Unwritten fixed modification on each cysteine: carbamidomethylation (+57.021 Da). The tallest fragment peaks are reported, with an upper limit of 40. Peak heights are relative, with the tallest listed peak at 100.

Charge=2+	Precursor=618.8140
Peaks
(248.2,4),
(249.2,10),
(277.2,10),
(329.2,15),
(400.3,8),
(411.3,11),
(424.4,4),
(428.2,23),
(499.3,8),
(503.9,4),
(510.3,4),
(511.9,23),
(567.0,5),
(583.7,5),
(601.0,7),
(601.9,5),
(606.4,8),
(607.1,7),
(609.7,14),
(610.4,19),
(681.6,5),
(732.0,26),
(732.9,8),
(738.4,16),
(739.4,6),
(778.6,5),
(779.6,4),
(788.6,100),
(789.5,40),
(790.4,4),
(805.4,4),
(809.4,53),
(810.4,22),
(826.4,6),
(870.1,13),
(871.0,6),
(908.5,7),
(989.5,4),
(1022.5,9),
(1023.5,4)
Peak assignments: 248.2 y2; 411.3 y3; 510.3 y4; 738.4 y6; 809.4 y7; 908.5 y8; 1022.5 y9; 511.9 y9++; 329.2 b3; 428.2 b4; 499.3 b5; 826.4 b8; 989.5 b9; 606.4 y5-H2O; 400.3 a4; 609.7 p-H2O++; 739.4 y6 iso1; 810.4 y7 iso1; 1023.5 y9 iso1
Possible identities:
1. DVNVANNVYTK | 0.99
Modified residues: none
Calculated mass: 1235.6146 Da
Bonds covered: 7 of 10
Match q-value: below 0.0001
Order not fixed by the main ion series: D1-V2, T10-K11

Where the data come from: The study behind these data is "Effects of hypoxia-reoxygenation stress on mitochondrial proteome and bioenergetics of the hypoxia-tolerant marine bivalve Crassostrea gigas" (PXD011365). The sample derives from Magallana gigas. The sample: material: gill mitochondria; extract: phosphoprotein-enriched mitochondrial proteins. Digest: trypsin. Fragment m/z values are accurate only to about 0.5.